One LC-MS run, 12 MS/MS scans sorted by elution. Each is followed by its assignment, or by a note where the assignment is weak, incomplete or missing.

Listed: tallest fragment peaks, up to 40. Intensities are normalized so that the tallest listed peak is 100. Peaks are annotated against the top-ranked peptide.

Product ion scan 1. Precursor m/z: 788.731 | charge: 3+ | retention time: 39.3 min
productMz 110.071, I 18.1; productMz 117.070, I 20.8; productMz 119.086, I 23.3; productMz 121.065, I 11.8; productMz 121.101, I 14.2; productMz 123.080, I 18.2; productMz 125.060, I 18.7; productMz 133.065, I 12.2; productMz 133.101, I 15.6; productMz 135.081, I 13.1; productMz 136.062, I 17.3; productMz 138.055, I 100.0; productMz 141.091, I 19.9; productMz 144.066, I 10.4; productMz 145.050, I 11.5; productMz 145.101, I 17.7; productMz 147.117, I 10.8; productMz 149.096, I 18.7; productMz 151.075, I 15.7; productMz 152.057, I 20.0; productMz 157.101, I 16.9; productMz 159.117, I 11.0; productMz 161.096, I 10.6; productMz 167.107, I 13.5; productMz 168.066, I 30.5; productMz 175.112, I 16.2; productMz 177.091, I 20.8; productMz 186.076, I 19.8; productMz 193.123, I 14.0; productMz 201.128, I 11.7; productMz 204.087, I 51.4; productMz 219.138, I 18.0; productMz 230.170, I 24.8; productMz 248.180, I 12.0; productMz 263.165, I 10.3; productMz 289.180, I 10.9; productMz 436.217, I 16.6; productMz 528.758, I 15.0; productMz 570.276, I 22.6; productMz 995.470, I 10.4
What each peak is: 230.170: intact tag, 570.276: b9-H2O++, 110.071: imm H, 436.217: b6++, 528.758: b8++, 995.470: y6
Best match: [TMT6plex]-FNAHGDANTIVC[Carbamidomethyl]NTK[TMT6plex]ED [uncertain] / [TMT6plex]-ISPC[Carbamidomethyl]ENFTRSSESQHSLR [outside chance]
The evidence is split between these peptides.
Neutral mass: 2363.171 Da

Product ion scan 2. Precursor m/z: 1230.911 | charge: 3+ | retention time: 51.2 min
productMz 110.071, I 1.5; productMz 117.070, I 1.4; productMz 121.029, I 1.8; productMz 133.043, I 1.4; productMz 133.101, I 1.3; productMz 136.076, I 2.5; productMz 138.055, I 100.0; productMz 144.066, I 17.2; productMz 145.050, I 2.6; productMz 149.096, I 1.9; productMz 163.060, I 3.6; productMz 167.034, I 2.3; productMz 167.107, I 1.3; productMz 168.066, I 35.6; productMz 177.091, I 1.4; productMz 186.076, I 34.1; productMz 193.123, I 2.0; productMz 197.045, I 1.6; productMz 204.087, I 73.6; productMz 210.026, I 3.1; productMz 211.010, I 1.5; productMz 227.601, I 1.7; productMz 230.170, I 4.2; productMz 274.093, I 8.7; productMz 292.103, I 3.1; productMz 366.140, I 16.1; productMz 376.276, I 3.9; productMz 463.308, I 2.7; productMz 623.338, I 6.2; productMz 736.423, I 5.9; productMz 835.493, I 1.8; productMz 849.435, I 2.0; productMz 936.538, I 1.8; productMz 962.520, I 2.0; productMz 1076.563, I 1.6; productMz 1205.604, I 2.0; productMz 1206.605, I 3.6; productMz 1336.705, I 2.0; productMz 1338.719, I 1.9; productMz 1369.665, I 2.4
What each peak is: 623.338: y3, 736.423: y4, 230.170: intact tag, 376.276: y1, 1206.605: b9 isotope, 463.308: y2, 136.076: imm Y, 1336.705: y10, 849.435: b6, 1205.604: b9, 962.520: b7, 835.493: y5, 936.538: y6, 1076.563: b8, 133.043: imm C(cam)
Best match: [TMT6plex]-LATSC[Carbamidomethyl]SLNEYGEC[Carbamidomethyl]QC[Carbamidomethyl]TSYGTQNTVIC[Carbamidomethyl]SK[TMT6plex] selected as M+1 [favoured] / [TMT6plex]-LATSC[Carbamidomethyl]SLNEYGEC[Carbamidomethyl]Q[Deamidated]C[Carbamidomethyl]TSYGTQNTVIC[Carbamidomethyl]SK[TMT6plex] [outside chance]
From protein: Epithelial cell adhesion molecule (Epcam, Q99JW5) | Neutral mass: 3689.711 Da (M+1 peak)

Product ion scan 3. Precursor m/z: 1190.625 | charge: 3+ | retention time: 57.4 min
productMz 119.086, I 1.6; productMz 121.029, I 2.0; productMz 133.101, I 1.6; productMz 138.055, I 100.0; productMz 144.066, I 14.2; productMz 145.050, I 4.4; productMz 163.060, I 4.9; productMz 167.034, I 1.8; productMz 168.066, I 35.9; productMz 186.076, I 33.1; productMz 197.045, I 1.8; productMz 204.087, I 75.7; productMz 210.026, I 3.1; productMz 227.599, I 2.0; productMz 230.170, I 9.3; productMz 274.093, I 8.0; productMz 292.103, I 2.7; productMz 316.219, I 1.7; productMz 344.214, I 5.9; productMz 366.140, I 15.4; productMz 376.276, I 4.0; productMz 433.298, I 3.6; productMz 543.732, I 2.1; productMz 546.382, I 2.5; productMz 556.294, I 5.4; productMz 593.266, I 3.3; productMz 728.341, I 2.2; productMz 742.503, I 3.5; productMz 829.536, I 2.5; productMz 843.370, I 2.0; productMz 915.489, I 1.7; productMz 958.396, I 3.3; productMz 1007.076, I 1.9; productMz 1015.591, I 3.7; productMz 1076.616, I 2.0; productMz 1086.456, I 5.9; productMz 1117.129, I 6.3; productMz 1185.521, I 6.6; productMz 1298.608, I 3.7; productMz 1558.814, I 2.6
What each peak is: 230.170: intact tag, 1185.521: b9, 1086.456: b8, 344.214: b1, 556.294: b3, 376.276: y1, 1298.608: b10, 958.396: b7, 1558.814: y12, 728.341: b5, 843.370: b6, 316.219: a1, 915.489: y15++
Best match: [TMT6plex]-NPDGDDDQVIQVTITAVNVENAGQQRGEK[TMT6plex] selected as M+1 [probable]
Intensity explained: 14% | From protein: Microsomal triglyceride transfer protein large subunit (Mttp, O08601) | Neutral mass: 3568.853 Da (M+1 peak) | Order not shown by the fragments: P2-D3, G4-D5, Q11-I14, T15-V17, N18-E28

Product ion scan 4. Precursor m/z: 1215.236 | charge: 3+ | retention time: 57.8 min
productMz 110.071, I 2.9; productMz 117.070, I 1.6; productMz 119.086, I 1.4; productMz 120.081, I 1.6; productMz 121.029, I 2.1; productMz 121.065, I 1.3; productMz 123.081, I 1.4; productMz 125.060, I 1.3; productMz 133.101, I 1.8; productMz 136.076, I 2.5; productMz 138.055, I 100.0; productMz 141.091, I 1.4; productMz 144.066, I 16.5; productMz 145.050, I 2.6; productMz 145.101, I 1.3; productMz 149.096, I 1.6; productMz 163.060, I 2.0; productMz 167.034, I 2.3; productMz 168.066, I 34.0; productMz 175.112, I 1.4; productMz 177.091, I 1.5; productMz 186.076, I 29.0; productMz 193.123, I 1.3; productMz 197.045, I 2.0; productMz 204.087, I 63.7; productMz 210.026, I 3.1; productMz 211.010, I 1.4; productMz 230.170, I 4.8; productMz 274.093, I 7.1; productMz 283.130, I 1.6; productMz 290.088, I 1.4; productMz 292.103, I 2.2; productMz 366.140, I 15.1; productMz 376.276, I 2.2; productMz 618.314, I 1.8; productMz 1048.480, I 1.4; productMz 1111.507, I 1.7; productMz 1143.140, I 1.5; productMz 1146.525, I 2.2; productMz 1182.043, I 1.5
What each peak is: 230.170: intact tag, 110.071: imm H, 136.076: imm Y, 1146.525: b21++, 618.314: b4, 283.130: y2, 120.081: imm F, 1182.043: b22++, 1048.480: b8
Best match: [TMT6plex]-AMAN[Deamidated]C[Carbamidomethyl]QAAQGQYVHTGSSGAAATQSLFTASYTY [uncertain]
Neutral mass: 3642.686 Da

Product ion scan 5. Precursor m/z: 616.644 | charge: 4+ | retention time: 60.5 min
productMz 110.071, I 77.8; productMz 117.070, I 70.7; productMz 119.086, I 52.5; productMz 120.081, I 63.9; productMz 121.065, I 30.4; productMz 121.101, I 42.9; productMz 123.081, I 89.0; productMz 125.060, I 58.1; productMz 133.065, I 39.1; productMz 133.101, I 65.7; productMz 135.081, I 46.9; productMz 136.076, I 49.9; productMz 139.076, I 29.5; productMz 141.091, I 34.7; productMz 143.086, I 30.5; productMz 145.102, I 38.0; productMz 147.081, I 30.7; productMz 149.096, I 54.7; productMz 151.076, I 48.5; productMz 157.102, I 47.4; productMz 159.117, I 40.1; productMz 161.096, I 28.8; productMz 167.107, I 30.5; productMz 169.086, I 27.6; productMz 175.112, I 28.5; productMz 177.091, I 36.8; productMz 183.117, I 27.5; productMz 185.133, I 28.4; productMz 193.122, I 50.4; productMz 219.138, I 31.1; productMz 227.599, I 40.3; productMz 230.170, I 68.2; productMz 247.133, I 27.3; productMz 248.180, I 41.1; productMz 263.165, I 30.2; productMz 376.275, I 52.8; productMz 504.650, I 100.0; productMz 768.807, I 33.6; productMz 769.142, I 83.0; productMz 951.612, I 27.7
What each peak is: -
Best match: none found
Neutral mass: 2462.547 Da

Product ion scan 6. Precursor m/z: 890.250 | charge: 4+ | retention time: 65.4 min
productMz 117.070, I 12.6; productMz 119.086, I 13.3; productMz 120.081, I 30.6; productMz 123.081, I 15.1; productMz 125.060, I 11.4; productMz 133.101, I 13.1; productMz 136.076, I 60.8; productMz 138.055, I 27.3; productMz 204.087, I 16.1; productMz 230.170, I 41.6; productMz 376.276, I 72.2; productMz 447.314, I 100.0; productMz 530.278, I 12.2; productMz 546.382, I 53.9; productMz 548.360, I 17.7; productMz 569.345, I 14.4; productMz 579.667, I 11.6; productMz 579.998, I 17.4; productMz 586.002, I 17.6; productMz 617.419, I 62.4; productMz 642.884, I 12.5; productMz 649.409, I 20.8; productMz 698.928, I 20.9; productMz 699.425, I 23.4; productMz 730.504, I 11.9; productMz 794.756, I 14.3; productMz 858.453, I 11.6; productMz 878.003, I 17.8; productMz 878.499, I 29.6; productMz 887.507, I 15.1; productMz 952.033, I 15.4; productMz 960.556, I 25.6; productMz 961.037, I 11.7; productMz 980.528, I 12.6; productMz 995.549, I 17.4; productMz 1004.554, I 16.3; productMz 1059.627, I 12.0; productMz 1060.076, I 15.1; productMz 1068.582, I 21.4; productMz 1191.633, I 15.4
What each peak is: 447.314: y2, 376.276: y1, 617.419: y4, 136.076: imm Y, 546.382: y3, 230.170: intact tag, 120.081: imm F, 878.499: b12-H2O++, 960.556: y7, 699.425: b8++, 1068.582: b15++, 995.549: b14-H2O++, 1004.554: b14++, 1191.633: b17-H2O++, 952.033: b13-H2O++, 1060.076: b15-NH3++, 887.507: b12++, 569.345: b6++, 642.884: b7++, 1059.627: y8, 730.504: y5, 961.037: b13++
Best match: [TMT6plex]-GK[TMT6plex]QIHN[Deamidated]FISTSTFSQYTVVDDIAVAK[TMT6plex] [uncertain] / [TMT6plex]-GK[TMT6plex]Q[Deamidated]IHNFISTSTFSQYTVVDDIAVAK[TMT6plex] [outside chance]
The doubt is over which residue is modified.
From protein: Alcohol dehydrogenase 1 (Adh1, P00329) | Neutral mass: 3556.971 Da

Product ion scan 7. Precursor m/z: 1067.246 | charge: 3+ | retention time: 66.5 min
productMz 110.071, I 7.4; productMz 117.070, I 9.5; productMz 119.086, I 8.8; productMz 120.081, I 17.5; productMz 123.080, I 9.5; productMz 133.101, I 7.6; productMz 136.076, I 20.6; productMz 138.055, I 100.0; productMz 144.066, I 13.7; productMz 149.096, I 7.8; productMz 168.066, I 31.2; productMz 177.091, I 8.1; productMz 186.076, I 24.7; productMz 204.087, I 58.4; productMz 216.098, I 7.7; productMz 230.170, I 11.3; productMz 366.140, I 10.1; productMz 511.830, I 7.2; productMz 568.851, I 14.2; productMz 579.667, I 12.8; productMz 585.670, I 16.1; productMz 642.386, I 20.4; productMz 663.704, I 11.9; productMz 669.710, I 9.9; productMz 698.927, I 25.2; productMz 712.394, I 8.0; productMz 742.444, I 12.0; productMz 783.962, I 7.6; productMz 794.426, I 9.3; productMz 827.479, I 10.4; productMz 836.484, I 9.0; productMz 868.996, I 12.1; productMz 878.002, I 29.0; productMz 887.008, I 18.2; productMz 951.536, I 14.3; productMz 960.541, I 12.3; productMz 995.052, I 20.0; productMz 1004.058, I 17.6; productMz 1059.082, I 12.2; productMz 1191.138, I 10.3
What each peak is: 878.002: b12-H2O++, 698.927: b8++, 136.076: imm Y, 642.386: b7++, 995.052: b14-H2O++, 887.008: b12++, 1004.058: b14++, 120.081: imm F, 951.536: b13-H2O++, 568.851: b6++, 960.541: b13++, 1059.082: b15-H2O++, 742.444: b9++, 230.170: intact tag, 827.479: b11-H2O++, 1191.138: b17-H2O++, 836.484: b11++, 216.098: internal-SQ, 783.962: b10-H2O++, 110.071: imm H, 511.830: b5++
Best match: [TMT6plex]-GK[TMT6plex]QIHNFISTSTFSQYTVVDDIAVA [probable]
Intensity explained: 45% | From protein: Alcohol dehydrogenase 1 (Adh1, P00329) | Neutral mass: 3198.716 Da | Order not shown by the fragments: G1-H5, T10-S11, Q15-A25

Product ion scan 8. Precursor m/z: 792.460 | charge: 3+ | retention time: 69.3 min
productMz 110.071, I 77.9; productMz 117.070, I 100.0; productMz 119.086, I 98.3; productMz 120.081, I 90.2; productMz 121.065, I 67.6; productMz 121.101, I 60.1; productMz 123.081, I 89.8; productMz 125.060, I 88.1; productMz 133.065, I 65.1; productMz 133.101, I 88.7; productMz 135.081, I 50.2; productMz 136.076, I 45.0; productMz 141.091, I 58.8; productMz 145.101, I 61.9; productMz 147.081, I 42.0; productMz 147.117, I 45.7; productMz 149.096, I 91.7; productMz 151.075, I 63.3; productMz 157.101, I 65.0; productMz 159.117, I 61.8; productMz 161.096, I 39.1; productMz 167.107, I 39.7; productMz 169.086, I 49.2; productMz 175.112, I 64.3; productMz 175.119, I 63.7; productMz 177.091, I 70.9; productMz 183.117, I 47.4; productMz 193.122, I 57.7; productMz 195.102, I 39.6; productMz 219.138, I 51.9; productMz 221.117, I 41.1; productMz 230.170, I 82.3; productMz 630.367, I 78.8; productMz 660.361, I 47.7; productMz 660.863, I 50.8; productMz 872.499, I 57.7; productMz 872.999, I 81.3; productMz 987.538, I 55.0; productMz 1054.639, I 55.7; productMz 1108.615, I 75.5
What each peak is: 120.081: imm F, 230.170: intact tag, 872.999: y16++ isotope, 630.367: b4, 175.119: y1, 872.499: y16++, 1054.639: y10, 660.863: b10++ isotope, 660.361: b10++
Best match: [TMT6plex]-TALDTFGRIDVVVNNAGILR selected as M+2 [uncertain]
Neutral mass: 2374.358 Da (M+2 peak)

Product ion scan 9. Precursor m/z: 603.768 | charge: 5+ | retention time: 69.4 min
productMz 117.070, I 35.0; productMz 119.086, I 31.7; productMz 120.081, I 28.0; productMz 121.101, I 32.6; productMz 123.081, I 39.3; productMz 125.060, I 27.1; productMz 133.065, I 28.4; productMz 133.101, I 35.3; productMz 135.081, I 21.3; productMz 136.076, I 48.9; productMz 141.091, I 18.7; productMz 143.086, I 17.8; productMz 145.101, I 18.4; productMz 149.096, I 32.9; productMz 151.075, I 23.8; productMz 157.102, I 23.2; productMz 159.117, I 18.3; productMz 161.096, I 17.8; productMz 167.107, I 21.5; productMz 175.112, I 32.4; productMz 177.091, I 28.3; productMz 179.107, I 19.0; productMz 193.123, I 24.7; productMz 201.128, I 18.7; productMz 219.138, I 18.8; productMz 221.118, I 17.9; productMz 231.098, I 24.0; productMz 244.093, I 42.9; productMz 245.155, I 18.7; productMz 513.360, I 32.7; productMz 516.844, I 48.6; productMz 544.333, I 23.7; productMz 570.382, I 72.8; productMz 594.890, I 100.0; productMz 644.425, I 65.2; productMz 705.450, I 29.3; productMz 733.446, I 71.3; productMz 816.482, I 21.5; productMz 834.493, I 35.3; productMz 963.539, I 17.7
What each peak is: 594.890: y7++, 644.425: y8++, 516.844: y5++, 244.093: b2, 544.333: internal-GK[TMT6plex]E
Best match: NEVAALTAAGK[TMT6plex]EVMIVGVGEK[TMT6plex]IK[TMT6plex] [uncertain]
Neutral mass: 3013.804 Da

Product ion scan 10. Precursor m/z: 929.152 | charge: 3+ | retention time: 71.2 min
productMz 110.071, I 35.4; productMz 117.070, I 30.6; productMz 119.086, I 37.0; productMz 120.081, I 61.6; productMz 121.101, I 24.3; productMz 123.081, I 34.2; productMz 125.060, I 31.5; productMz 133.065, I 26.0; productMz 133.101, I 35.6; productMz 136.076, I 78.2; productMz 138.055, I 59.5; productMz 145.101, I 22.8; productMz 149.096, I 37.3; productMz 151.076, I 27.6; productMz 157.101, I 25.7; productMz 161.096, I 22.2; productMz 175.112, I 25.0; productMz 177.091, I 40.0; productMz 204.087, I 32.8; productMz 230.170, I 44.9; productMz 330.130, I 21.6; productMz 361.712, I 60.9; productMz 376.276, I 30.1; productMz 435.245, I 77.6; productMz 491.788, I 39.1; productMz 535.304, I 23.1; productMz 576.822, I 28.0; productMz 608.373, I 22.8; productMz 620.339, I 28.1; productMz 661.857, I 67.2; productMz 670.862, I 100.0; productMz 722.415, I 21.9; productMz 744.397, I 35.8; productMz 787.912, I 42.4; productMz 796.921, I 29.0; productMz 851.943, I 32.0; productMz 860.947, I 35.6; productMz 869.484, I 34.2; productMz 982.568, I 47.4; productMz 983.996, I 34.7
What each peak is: 670.862: b10-H2O++, 136.076: imm Y, 435.245: b5++, 120.081: imm F, 361.712: b4++, 982.568: b6, 230.170: intact tag, 787.912: b12-H2O++, 491.788: b6++, 744.397: b11-H2O++, 860.947: b13++, 110.071: imm H, 983.996: b15-H2O++, 869.484: b5, 851.943: b13-H2O++, 796.921: b12++, 620.339: b9-H2O++, 576.822: b8-H2O++, 535.304: b7++, 608.373: b3, 722.415: b4, 330.130: internal-VDD
Best match: [TMT6plex]-QIHNFISTSTFSQYTVVDDIAVA [probable]
Intensity explained: 61% | From protein: Alcohol dehydrogenase 1 (Adh1, P00329) | Neutral mass: 2784.434 Da | Order not shown by the fragments: Q1-H3, T8-S12, Y14-A23

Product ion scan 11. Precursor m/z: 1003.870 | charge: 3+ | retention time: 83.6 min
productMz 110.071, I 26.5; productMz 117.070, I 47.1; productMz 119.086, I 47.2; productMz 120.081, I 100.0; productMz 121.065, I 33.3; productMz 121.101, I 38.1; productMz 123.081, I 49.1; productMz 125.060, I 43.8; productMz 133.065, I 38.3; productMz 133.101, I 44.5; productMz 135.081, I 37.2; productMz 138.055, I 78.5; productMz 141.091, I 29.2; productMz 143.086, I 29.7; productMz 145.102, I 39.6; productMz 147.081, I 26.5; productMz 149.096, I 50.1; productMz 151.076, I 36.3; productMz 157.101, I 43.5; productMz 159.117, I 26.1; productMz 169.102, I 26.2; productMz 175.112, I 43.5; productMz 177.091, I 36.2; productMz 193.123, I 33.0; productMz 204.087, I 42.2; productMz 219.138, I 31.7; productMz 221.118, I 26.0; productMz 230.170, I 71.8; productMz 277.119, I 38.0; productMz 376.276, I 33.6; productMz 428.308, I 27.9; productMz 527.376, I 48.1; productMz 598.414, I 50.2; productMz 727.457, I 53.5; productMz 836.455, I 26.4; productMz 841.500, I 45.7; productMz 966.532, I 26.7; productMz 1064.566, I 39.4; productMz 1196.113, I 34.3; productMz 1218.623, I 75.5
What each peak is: 120.081: imm F, 1218.623: b9, 230.170: intact tag, 727.457: b5, 598.414: b4, 527.376: b3, 841.500: b6, 277.119: y2-H2O, 428.308: b2
Best match: [TMT6plex]-VVVAENFDDIVNEEDK[TMT6plex]DVLIEF [probable]
Intensity explained: 31% | From protein: Protein disulfide-isomerase A3 (Pdia3, P27773) | Neutral mass: 3008.588 Da | Order not shown by the fragments: V1-V2, F7-D9, I10-F22

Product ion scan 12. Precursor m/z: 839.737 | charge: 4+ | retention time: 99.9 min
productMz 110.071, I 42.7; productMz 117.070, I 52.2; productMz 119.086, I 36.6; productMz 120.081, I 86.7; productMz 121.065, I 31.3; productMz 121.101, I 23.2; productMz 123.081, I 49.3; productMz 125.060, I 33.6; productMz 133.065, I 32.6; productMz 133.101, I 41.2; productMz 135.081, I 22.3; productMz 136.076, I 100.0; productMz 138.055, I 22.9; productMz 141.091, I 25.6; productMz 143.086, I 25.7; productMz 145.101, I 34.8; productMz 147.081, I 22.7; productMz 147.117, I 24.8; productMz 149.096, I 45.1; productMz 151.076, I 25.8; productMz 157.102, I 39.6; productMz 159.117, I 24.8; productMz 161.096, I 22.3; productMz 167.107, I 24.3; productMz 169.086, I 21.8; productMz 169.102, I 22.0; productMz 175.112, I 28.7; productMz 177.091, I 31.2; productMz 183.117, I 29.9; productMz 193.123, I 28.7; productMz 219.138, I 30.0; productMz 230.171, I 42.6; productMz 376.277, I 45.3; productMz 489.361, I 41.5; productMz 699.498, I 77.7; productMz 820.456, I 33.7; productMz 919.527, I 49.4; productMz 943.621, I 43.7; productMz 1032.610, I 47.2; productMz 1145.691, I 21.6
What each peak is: 136.076: imm Y, 120.081: imm F, 699.498: y4, 919.527: b8, 1032.610: b9, 376.277: y1, 943.621: y6, 110.071: imm H, 230.171: intact tag, 489.361: y2, 820.456: b7, 1145.691: b10
Best match: VDIHLLEVLLYVEEFDASLLTPFPLLK[TMT6plex] [probable]
Intensity explained: 43% | Neutral mass: 3354.919 Da | Order not shown by the fragments: V1-E7, Y11-T21, P22-F23, P24-L25

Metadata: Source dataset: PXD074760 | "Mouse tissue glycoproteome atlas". The material is from Mus musculus. Recorded for this sample: strain: C57BL/6N; material: small intestine; extract: glycopeptide enriched (ZIC-HILIC); sex: 5 male and 5 female mice plus pooled reference in one TMT set. Digestion enzyme: trypsin. Precursors were fragmented using HCD; instrument: Orbitrap Exploris 240.